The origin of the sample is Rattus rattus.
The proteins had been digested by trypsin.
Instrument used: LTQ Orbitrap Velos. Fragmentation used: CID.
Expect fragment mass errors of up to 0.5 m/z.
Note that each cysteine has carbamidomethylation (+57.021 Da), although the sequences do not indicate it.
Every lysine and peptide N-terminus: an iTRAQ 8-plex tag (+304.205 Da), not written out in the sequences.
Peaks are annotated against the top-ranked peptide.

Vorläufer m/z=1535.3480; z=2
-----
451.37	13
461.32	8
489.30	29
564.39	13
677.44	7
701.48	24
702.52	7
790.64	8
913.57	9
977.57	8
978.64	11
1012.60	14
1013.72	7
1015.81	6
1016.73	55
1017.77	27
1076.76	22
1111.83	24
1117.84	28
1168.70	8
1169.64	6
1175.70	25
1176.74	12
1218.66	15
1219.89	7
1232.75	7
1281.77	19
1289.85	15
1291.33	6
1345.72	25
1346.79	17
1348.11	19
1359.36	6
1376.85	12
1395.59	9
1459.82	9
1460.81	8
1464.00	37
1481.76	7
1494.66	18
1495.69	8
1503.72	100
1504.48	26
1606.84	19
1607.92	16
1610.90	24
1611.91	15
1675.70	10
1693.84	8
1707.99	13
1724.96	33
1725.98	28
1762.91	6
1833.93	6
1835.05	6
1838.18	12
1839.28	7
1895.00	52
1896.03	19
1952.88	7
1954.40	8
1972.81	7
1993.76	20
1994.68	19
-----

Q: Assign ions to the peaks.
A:
- y6, 1016.73
- y15, 1895.00
- y11, 1464.00
- y13, 1724.96
- b2, 489.30
- y13 iso1, 1725.98
- y7, 1117.84
- y6 iso1, 1017.77
- b8, 1175.70
- b10, 1345.72
- y18^2+, 1111.83
- b4, 701.48
- y12, 1610.90
- b7, 1076.76
- y15 iso1, 1896.03
- y22^2+, 1348.11
- b12, 1606.84
- b10 iso1, 1346.79
- b12 iso1, 1607.92
- y12 iso1, 1611.91
- y8, 1218.66
- y9, 1289.85
- y2, 564.39
- y1, 451.37
- y13-NH3, 1707.99
- y10, 1376.85
- y14, 1838.18
- b8 iso1, 1176.74
- b11, 1459.82
- b13, 1693.84
- b6, 977.57
- b11 iso1, 1460.81
- a2, 461.32
- y4, 790.64
- b9, 1232.75
- y3, 677.44
- y14 iso1, 1839.28
- b4 iso1, 702.52
- b16, 1952.88
- b14-H2O, 1762.91
- y21^2+, 1291.33
- b15-H2O, 1833.93

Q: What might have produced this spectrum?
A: ALPDM[Oxidation]EVVGLNFSSATTPELLLK
Confidence: confident, 99%

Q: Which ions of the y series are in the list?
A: y1, y2, y3, y4, y6, y7, y8, y9, y10, y11, y12, y13, y14, y15, y18, y21 and y22.

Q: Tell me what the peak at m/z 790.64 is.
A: The annotation at m/z 790.64 is y4, which stands for the last 4 residues (LLLK), charge 1+.